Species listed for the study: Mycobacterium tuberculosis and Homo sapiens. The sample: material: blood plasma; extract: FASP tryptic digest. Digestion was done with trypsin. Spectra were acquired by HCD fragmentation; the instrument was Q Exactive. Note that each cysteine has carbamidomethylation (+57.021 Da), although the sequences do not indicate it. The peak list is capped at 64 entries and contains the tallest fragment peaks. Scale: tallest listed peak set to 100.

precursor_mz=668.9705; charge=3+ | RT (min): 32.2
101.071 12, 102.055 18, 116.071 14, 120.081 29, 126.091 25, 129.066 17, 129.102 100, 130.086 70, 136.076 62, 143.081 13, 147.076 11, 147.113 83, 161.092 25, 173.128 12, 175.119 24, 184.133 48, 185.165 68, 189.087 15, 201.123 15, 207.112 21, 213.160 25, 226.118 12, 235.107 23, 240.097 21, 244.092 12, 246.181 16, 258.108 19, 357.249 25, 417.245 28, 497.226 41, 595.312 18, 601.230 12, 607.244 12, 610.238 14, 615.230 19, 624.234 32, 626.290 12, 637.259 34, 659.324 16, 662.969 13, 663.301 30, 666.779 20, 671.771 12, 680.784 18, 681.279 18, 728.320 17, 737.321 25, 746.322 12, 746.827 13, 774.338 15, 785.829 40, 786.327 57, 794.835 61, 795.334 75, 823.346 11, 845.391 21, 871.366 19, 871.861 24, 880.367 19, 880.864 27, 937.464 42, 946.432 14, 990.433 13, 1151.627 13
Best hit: LEDWNGRTSTADYAMFK
Match probability: 75%
Interpreted peaks: 129.102 -> y1-H2O | 147.113 -> y1 | 130.086 -> y1-NH3 | 136.076 -> Y immonium | 663.301 -> precursor-NH3³⁺ | 120.081 -> F immonium | 845.391 -> y7 | 102.055 -> E immonium | 659.324 -> y5 | 774.338 -> y6 | 946.432 -> y8 | 662.969 -> precursor-H2O³⁺ | 746.827 -> b13-NH3²⁺ | 746.322 -> b13-H2O²⁺